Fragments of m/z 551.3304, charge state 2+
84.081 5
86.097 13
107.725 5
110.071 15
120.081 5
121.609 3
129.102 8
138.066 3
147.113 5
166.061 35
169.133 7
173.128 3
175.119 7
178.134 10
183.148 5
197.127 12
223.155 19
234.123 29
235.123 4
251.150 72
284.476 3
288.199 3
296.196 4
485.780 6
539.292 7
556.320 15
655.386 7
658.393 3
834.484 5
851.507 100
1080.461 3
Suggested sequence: HIVAKYKSR, fair, 80%; else another sequence or form, speculative, 20%
Precursor neutral mass: 1100.646 Da
Peak assignments:
y1	175.119
y7	851.507
b2	251.150
y7-17	834.484
a2	223.155
immonium K-17	84.081
immonium L/I	86.097
immonium H	110.071

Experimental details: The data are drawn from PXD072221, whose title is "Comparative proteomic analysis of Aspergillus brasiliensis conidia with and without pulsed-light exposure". Organism: Aspergillus brasiliensis CBS 101740. Conditions of this sample: strain: CBS 101740; material: conidia; treatment: pulsed light; dose: 1.24 J/cm2. Peptides were produced with trypsin as the protease. Data were collected on Q Exactive HF.